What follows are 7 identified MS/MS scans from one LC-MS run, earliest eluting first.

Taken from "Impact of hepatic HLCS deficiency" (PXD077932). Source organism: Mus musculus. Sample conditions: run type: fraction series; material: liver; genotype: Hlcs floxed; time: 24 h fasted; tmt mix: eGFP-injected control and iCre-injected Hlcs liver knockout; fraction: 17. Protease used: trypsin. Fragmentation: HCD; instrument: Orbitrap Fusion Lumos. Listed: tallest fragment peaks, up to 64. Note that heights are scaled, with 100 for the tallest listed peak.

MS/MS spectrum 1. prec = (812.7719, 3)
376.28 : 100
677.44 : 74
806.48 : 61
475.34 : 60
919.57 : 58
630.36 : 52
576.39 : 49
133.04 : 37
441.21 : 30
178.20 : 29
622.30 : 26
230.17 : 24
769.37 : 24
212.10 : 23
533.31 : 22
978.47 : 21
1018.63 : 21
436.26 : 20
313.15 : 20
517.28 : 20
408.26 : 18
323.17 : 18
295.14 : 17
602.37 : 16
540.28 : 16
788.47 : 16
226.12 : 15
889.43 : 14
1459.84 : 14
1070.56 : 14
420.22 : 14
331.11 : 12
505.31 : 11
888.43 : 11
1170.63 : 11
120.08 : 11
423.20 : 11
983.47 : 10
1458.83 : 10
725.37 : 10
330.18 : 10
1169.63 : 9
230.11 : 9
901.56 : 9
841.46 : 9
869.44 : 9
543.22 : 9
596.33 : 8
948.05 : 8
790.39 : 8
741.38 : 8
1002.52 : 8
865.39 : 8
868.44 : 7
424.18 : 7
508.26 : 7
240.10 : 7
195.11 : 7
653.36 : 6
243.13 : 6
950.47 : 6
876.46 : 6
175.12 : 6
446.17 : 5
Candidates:
  TSC(cam)PPPPQIPNTQVIETTVK(tmt) - 0.99
Mods: carbamidomethylation on C3 and a TMT 6/10/11-plex tag on K20; Precursor error: +0.2 ppm; Protein match: Complement factor H (Cfh, P06909); Taxon: Mus musculus; Measured neutral mass: 2435.294 Da; Order not fixed by the main ion series: T1-P4, P6-Q8, P10-Q13
Peak identities:
376.28 : 100 = y1
677.44 : 74 = y4
806.48 : 61 = y5
475.34 : 60 = y2
919.57 : 58 = y6
630.36 : 52 = int. PPPPQI
576.39 : 49 = y3
133.04 : 37 = C(cam) immonium
441.21 : 30 = int. PNTQ
178.20 : 29 = ?
622.30 : 26 = ?
230.17 : 24 = tag ion
769.37 : 24 = ?
212.10 : 23 = int. PN
533.31 : 22 = int. PPPQI
978.47 : 21 = b9
1018.63 : 21 = y7
436.26 : 20 = int. PPQI
313.15 : 20 = int. PNT
517.28 : 20 = int. PPPPQ
408.26 : 18 = ?
323.17 : 18 = int. PPQ
295.14 : 17 = int. PNT-H2O
602.37 : 16 = ?
540.28 : 16 = int. PNTQV
788.47 : 16 = y5-H2O
226.12 : 15 = int. PQ
889.43 : 14 = ?
1459.84 : 14 = y11 M+1
1070.56 : 14 = ?
420.22 : 14 = int. PPPQ
331.11 : 12 = b3-H2O
505.31 : 11 = ?
888.43 : 11 = ?
1170.63 : 11 = ?
120.08 : 11 = ?
423.20 : 11 = ?
983.47 : 10 = ?
1458.83 : 10 = y11
725.37 : 10 = ?
330.18 : 10 = ?
1169.63 : 9 = ?
230.11 : 9 = int. TQ
901.56 : 9 = y6-H2O
841.46 : 9 = ?
869.44 : 9 = ?
543.22 : 9 = b5
596.33 : 8 = ?
948.05 : 8 = ?
790.39 : 8 = ?
741.38 : 8 = ?
1002.52 : 8 = ?
865.39 : 8 = b8
868.44 : 7 = ?
424.18 : 7 = ?
508.26 : 7 = ?
240.10 : 7 = ?
195.11 : 7 = int. PP
653.36 : 6 = int. PNTQVI
243.13 : 6 = int. IE
950.47 : 6 = a9
876.46 : 6 = ?
175.12 : 6 = ?
446.17 : 5 = b4

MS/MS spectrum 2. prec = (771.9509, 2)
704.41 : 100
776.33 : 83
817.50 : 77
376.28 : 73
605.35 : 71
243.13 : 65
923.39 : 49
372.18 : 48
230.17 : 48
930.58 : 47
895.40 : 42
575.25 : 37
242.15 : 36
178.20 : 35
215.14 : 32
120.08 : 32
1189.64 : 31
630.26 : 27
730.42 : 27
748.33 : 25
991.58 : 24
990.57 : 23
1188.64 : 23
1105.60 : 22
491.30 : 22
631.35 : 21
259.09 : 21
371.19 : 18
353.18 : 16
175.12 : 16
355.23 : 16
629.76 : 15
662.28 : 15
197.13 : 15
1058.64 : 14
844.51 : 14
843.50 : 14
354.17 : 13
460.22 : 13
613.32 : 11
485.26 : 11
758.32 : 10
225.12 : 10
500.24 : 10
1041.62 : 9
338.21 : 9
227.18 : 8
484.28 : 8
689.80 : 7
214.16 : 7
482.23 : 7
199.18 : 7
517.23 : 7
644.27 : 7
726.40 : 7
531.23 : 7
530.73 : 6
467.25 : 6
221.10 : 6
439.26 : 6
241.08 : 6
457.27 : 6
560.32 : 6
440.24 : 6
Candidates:
  IEELQLIVNDK(tmt) - 0.99
Mods: a TMT 6/10/11-plex tag on K11; Precursor error: +0.3 ppm; Protein match: 26S proteasome regulatory subunit 8 (Psmc5, P62196); Taxon: Mus musculus; Measured neutral mass: 1541.887 Da; Order not fixed by the main ion series: I1-E2
Peak identities:
704.41 : 100 = y4
776.33 : 83 = ?
817.50 : 77 = y5
376.28 : 73 = y1
605.35 : 71 = y3
243.13 : 65 = b2
923.39 : 49 = ?
372.18 : 48 = b3
230.17 : 48 = tag ion
930.58 : 47 = y6
895.40 : 42 = ?
575.25 : 37 = ?
242.15 : 36 = int. LQ
178.20 : 35 = ?
215.14 : 32 = a2
120.08 : 32 = ?
1189.64 : 31 = ?
630.26 : 27 = ?
730.42 : 27 = ?
748.33 : 25 = ?
991.58 : 24 = ?
990.57 : 23 = ?
1188.64 : 23 = ?
1105.60 : 22 = ?
491.30 : 22 = y2
631.35 : 21 = ?
259.09 : 21 = int. EE
371.19 : 18 = int. ELQ
353.18 : 16 = int. ELQ-H2O
175.12 : 16 = ?
355.23 : 16 = int. LQL
629.76 : 15 = ?
662.28 : 15 = ?
197.13 : 15 = ?
1058.64 : 14 = y7
844.51 : 14 = ?
843.50 : 14 = ?
354.17 : 13 = b3-H2O
460.22 : 13 = ?
613.32 : 11 = b5
485.26 : 11 = b4
758.32 : 10 = ?
225.12 : 10 = b2-H2O
500.24 : 10 = int. EELQ
1041.62 : 9 = y7-NH3
338.21 : 9 = ?
227.18 : 8 = int. LI
484.28 : 8 = int. ELQL
689.80 : 7 = ?
214.16 : 7 = int. LQ-CO
482.23 : 7 = ?
199.18 : 7 = int. LI-CO
517.23 : 7 = ?
644.27 : 7 = ?
726.40 : 7 = b6
531.23 : 7 = ?
530.73 : 6 = ?
467.25 : 6 = b4-H2O
221.10 : 6 = ?
439.26 : 6 = ?
241.08 : 6 = int. EE-H2O
457.27 : 6 = a4
560.32 : 6 = ?
440.24 : 6 = ?

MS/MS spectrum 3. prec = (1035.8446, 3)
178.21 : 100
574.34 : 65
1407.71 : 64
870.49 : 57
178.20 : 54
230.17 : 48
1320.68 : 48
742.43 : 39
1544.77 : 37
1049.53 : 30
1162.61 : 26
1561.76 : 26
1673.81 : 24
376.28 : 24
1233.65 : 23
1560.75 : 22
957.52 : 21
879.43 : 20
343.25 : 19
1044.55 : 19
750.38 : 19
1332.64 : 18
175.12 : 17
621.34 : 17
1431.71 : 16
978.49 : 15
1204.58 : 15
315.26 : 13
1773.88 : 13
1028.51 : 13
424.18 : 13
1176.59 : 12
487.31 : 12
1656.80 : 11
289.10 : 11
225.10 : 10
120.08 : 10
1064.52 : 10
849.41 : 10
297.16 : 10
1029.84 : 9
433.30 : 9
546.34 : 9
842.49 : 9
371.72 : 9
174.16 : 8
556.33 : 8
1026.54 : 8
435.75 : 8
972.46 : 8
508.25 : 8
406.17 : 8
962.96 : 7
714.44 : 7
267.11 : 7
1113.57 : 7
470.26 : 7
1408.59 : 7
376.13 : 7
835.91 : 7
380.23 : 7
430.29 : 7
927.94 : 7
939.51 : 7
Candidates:
  (tmt)-ISGSPAQSSC(cam)QVEHSSALAVEELGFER picked at isotope +1 - 0.99
Mods: a TMT 6/10/11-plex tag on the N-terminus and carbamidomethylation on C10; Protein match: Ubiquitin carboxyl-terminal hydrolase MINDY-3 (Mindy3, Q9CV28); Taxon: Mus musculus; Measured neutral mass: 3104.512 Da (M+1 peak); Order not fixed by the main ion series: P5-A6, G24-E26
Peak identities:
178.21 : 100 = ?
574.34 : 65 = b4
1407.71 : 64 = y13
870.49 : 57 = b7
178.20 : 54 = ?
230.17 : 48 = tag ion
1320.68 : 48 = y12
742.43 : 39 = b6
1544.77 : 37 = y14
1049.53 : 30 = y9
1162.61 : 26 = y10
1561.76 : 26 = b13 M+1
1673.81 : 24 = y15
376.28 : 24 = ?
1233.65 : 23 = y11
1560.75 : 22 = b13
957.52 : 21 = b8
879.43 : 20 = y7
343.25 : 19 = b1
1044.55 : 19 = b9
750.38 : 19 = y6
1332.64 : 18 = b11
175.12 : 17 = y1
621.34 : 17 = y5
1431.71 : 16 = b12
978.49 : 15 = y8
1204.58 : 15 = b10
315.26 : 13 = a1
1773.88 : 13 = ?
1028.51 : 13 = b18++
424.18 : 13 = ?
1176.59 : 12 = a10
487.31 : 12 = b3
1656.80 : 11 = ?
289.10 : 11 = int. C(cam)Q
225.10 : 10 = int. HS
120.08 : 10 = F immonium
1064.52 : 10 = ?
849.41 : 10 = b14++
297.16 : 10 = int. PAQ
1029.84 : 9 = precursor-NH3+++
433.30 : 9 = ?
546.34 : 9 = a4
842.49 : 9 = a7
371.72 : 9 = ?
174.16 : 8 = ?
556.33 : 8 = b4-H2O
1026.54 : 8 = b9-H2O
435.75 : 8 = ?
972.46 : 8 = ?
508.25 : 8 = y4
406.17 : 8 = ?
962.96 : 7 = b17-H2O++
714.44 : 7 = a6
267.11 : 7 = int. EH
1113.57 : 7 = ?
470.26 : 7 = ?
1408.59 : 7 = ?
376.13 : 7 = int. SC(cam)Q
835.91 : 7 = ?
380.23 : 7 = ?
430.29 : 7 = b2
927.94 : 7 = b16-NH3++
939.51 : 7 = b8-H2O

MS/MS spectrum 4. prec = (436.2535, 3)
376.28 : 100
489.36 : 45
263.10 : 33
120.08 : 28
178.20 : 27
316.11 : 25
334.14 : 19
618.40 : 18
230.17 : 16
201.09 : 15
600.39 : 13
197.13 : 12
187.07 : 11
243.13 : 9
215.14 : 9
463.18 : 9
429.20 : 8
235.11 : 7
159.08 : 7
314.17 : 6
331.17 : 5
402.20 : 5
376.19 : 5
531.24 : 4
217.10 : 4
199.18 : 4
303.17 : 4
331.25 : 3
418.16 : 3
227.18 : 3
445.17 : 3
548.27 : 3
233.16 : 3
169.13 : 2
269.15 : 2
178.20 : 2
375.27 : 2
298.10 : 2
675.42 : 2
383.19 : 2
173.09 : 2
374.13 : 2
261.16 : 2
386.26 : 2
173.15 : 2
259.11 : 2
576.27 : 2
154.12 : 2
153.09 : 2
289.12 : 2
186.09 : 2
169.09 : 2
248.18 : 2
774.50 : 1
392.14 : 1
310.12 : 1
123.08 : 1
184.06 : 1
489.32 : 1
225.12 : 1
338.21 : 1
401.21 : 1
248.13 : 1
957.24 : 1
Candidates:
  FDAELLEIK(tmt) - 0.99
Mods: a TMT 6/10/11-plex tag on K9; Precursor error: +0.3 ppm; Protein match: RWD domain-containing protein 1 (Rwdd1, Q9CQK7); Taxon: Mus musculus; Measured neutral mass: 1305.739 Da; Order not fixed by the main ion series: F1-D2
Peak identities:
376.28 : 100 = y1
489.36 : 45 = y2
263.10 : 33 = b2
120.08 : 28 = F immonium
178.20 : 27 = ?
316.11 : 25 = int. DAE
334.14 : 19 = b3
618.40 : 18 = y3
230.17 : 16 = tag ion
201.09 : 15 = int. AE
600.39 : 13 = y3-H2O
197.13 : 12 = ?
187.07 : 11 = int. DA
243.13 : 9 = int. EL
215.14 : 9 = int. EL-CO
463.18 : 9 = b4
429.20 : 8 = int. DAEL
235.11 : 7 = a2
159.08 : 7 = int. DA-CO
314.17 : 6 = int. AEL
331.17 : 5 = ?
402.20 : 5 = ?
376.19 : 5 = ?
531.24 : 4 = ?
217.10 : 4 = ?
199.18 : 4 = int. LL-CO
303.17 : 4 = ?
331.25 : 3 = ?
418.16 : 3 = ?
227.18 : 3 = int. LL
445.17 : 3 = b4-H2O
548.27 : 3 = a5
233.16 : 3 = ?
169.13 : 2 = ?
269.15 : 2 = ?
178.20 : 2 = ?
375.27 : 2 = ?
298.10 : 2 = int. DAE-H2O
675.42 : 2 = ?
383.19 : 2 = ?
173.09 : 2 = int. AE-CO
374.13 : 2 = ?
261.16 : 2 = ?
386.26 : 2 = ?
173.15 : 2 = ?
259.11 : 2 = ?
576.27 : 2 = b5
154.12 : 2 = ?
153.09 : 2 = ?
289.12 : 2 = ?
186.09 : 2 = ?
169.09 : 2 = ?
248.18 : 2 = ?
774.50 : 1 = ?
392.14 : 1 = ?
310.12 : 1 = ?
123.08 : 1 = ?
184.06 : 1 = ?
489.32 : 1 = ?
225.12 : 1 = int. EL-H2O
338.21 : 1 = ?
401.21 : 1 = ?
248.13 : 1 = ?
957.24 : 1 = ?

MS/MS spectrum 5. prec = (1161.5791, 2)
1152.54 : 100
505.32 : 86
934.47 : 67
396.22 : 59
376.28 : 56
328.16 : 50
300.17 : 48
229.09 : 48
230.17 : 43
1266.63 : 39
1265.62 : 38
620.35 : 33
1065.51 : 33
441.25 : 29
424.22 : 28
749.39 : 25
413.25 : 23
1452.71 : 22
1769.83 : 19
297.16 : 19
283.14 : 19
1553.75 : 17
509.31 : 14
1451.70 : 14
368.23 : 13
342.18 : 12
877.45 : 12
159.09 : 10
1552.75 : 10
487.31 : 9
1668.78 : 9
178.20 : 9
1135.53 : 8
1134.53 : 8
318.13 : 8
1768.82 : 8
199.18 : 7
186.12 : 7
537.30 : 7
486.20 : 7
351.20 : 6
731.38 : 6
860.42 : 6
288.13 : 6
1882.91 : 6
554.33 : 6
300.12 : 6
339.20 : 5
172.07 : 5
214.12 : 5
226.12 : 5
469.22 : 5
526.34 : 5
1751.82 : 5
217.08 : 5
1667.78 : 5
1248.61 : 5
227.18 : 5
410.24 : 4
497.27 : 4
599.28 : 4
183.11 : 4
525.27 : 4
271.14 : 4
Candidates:
  GGNVLITDTWISMGQEDEK(tmt) - 0.99
Mods: a TMT 6/10/11-plex tag on K19; Precursor error: +1.0 ppm; Protein match: Ornithine transcarbamylase, mitochondrial (Otc, P11725); Taxon: Mus musculus; Measured neutral mass: 2321.144 Da; Order not fixed by the main ion series: G1-N3
Peak identities:
1152.54 : 100 = y8
505.32 : 86 = y2
934.47 : 67 = y6
396.22 : 59 = ?
376.28 : 56 = y1
328.16 : 50 = b4
300.17 : 48 = a4
229.09 : 48 = b3
230.17 : 43 = tag ion
1266.63 : 39 = y9 M+1
1265.62 : 38 = y9
620.35 : 33 = y3
1065.51 : 33 = y7
441.25 : 29 = b5
424.22 : 28 = b5-NH3
749.39 : 25 = y4
413.25 : 23 = a5
1452.71 : 22 = y10 M+1
1769.83 : 19 = ?
297.16 : 19 = ?
283.14 : 19 = ?
1553.75 : 17 = y11 M+1
509.31 : 14 = ?
1451.70 : 14 = y10
368.23 : 13 = ?
342.18 : 12 = ?
877.45 : 12 = y5
159.09 : 10 = W immonium
1552.75 : 10 = y11
487.31 : 9 = y2-H2O
1668.78 : 9 = y12 M+1
178.20 : 9 = ?
1135.53 : 8 = y8-H2O M+1
1134.53 : 8 = y8-H2O
318.13 : 8 = int. TDT
1768.82 : 8 = y13
199.18 : 7 = int. LI-CO
186.12 : 7 = int. NV-CO
537.30 : 7 = b6-NH3
486.20 : 7 = ?
351.20 : 6 = ?
731.38 : 6 = y4-H2O
860.42 : 6 = y5-NH3
288.13 : 6 = int. TW
1882.91 : 6 = ?
554.33 : 6 = b6
300.12 : 6 = int. TDT-H2O
339.20 : 5 = ?
172.07 : 5 = int. GN
214.12 : 5 = int. NV
226.12 : 5 = ?
469.22 : 5 = ?
526.34 : 5 = a6
1751.82 : 5 = ?
217.08 : 5 = int. TD
1667.78 : 5 = y12
1248.61 : 5 = ?
227.18 : 5 = int. LI
410.24 : 4 = ?
497.27 : 4 = ?
599.28 : 4 = ?
183.11 : 4 = ?
525.27 : 4 = ?
271.14 : 4 = int. GNV

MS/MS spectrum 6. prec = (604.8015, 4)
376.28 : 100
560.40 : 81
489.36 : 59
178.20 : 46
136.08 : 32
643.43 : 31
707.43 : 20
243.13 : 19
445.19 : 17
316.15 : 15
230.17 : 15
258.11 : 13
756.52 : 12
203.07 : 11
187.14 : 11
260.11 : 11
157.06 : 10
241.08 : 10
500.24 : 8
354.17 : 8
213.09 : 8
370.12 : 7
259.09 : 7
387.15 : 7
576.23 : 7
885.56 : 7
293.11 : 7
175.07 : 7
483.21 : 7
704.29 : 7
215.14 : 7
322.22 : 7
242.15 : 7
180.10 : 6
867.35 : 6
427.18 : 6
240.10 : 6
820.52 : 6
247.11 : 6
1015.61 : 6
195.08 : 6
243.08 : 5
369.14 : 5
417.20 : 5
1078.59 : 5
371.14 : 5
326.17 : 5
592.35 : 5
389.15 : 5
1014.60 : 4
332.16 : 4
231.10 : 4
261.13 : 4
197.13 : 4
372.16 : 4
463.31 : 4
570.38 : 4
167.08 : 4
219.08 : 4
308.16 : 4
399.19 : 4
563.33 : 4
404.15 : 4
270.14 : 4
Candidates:
  SDLEMQYETLQEELM(ox)ALK(tmt) - 0.99
Mods: oxidation on M15 and a TMT 6/10/11-plex tag on K18; Precursor error: +0.7 ppm; Protein match: Keratin, type I cytoskeletal 9 (KRT9, P35527); Taxon: Homo sapiens; Measured neutral mass: 2415.177 Da; Order not fixed by the main ion series: S1-D2, E8-Q11
Peak identities:
376.28 : 100 = y1
560.40 : 81 = y3
489.36 : 59 = y2
178.20 : 46 = ?
136.08 : 32 = Y immonium
643.43 : 31 = y4-CH4SO
707.43 : 20 = y4
243.13 : 19 = int. LE
445.19 : 17 = b4
316.15 : 15 = b3
230.17 : 15 = tag ion
258.11 : 13 = int. QE
756.52 : 12 = y5-CH4SO
203.07 : 11 = b2
187.14 : 11 = int. TL-CO
260.11 : 11 = int. MQ
157.06 : 10 = ?
241.08 : 10 = int. EE-H2O
500.24 : 8 = int. LQEE
354.17 : 8 = ?
213.09 : 8 = int. ET-H2O
370.12 : 7 = ?
259.09 : 7 = int. EE
387.15 : 7 = int. QEE
576.23 : 7 = b5
885.56 : 7 = y6-CH4SO
293.11 : 7 = int. YE
175.07 : 7 = a2
483.21 : 7 = ?
704.29 : 7 = b6
215.14 : 7 = int. TL
322.22 : 7 = ?
242.15 : 7 = int. LQ
180.10 : 6 = ?
867.35 : 6 = b7
427.18 : 6 = b4-H2O
240.10 : 6 = int. QE-H2O
820.52 : 6 = y5
247.11 : 6 = ?
1015.61 : 6 = ?
195.08 : 6 = ?
243.08 : 5 = ?
369.14 : 5 = int. QEE-H2O
417.20 : 5 = a4
1078.59 : 5 = y7
371.14 : 5 = int. EMQ-H2O
326.17 : 5 = ?
592.35 : 5 = ?
389.15 : 5 = int. EMQ
1014.60 : 4 = y7-CH4SO
332.16 : 4 = int. LM(ox)A
231.10 : 4 = int. ET
261.13 : 4 = int. LM(ox)
197.13 : 4 = int. TL-H2O
372.16 : 4 = ?
463.31 : 4 = ?
570.38 : 4 = ?
167.08 : 4 = ?
219.08 : 4 = int. M(ox)A
308.16 : 4 = ?
399.19 : 4 = ?
563.33 : 4 = ?
404.15 : 4 = ?
270.14 : 4 = ?

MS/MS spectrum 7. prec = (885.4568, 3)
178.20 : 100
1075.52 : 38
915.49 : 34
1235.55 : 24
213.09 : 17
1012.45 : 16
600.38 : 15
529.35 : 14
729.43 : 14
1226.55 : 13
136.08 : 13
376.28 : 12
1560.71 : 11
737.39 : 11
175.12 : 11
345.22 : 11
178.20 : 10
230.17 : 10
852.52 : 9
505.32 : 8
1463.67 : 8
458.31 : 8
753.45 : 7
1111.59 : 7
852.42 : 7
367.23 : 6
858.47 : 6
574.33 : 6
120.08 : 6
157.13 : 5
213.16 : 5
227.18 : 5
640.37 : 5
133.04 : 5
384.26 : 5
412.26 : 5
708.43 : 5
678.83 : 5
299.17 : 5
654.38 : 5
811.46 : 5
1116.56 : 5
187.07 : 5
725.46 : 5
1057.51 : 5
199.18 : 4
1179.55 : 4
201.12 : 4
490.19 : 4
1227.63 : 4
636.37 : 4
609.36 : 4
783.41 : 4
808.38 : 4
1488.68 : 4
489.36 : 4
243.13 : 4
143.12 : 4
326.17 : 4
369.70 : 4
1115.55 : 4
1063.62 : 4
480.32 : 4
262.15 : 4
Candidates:
  AGIGLLEVVLEPDLC(cam)C(cam)GEEAALAVR - 0.99
Mods: carbamidomethylation on C15 and carbamidomethylation on C16; Precursor error: +1.1 ppm; Protein match: Glutamyl-tRNA(Gln) amidotransferase subunit B, mitochondrial (Gatb, Q99JT1); Taxon: Mus musculus; Measured neutral mass: 2653.349 Da; Order not fixed by the main ion series: A1-G4, L6-E7, L10-E11, D13-L14, A23-V24
Peak identities:
178.20 : 100 = ?
1075.52 : 38 = y10
915.49 : 34 = y9
1235.55 : 24 = y11
213.09 : 17 = ?
1012.45 : 16 = ?
600.38 : 15 = y6
529.35 : 14 = y5
729.43 : 14 = y7
1226.55 : 13 = ?
136.08 : 13 = ?
376.28 : 12 = ?
1560.71 : 11 = y14
737.39 : 11 = ?
175.12 : 11 = y1
345.22 : 11 = y3
178.20 : 10 = ?
230.17 : 10 = ?
852.52 : 9 = b9
505.32 : 8 = ?
1463.67 : 8 = y13
458.31 : 8 = y4
753.45 : 7 = b8
1111.59 : 7 = ?
852.42 : 7 = ?
367.23 : 6 = ?
858.47 : 6 = y8
574.33 : 6 = ?
120.08 : 6 = ?
157.13 : 5 = ?
213.16 : 5 = ?
227.18 : 5 = ?
640.37 : 5 = ?
133.04 : 5 = C(cam) immonium
384.26 : 5 = a5
412.26 : 5 = b5
708.43 : 5 = ?
678.83 : 5 = ?
299.17 : 5 = b4
654.38 : 5 = b7
811.46 : 5 = ?
1116.56 : 5 = ?
187.07 : 5 = ?
725.46 : 5 = a8
1057.51 : 5 = y10-H2O
199.18 : 4 = ?
1179.55 : 4 = ?
201.12 : 4 = ?
490.19 : 4 = ?
1227.63 : 4 = ?
636.37 : 4 = b7-H2O
609.36 : 4 = ?
783.41 : 4 = ?
808.38 : 4 = ?
1488.68 : 4 = ?
489.36 : 4 = ?
243.13 : 4 = ?
143.12 : 4 = ?
326.17 : 4 = int. PDL
369.70 : 4 = ?
1115.55 : 4 = ?
1063.62 : 4 = ?
480.32 : 4 = ?
262.15 : 4 = ?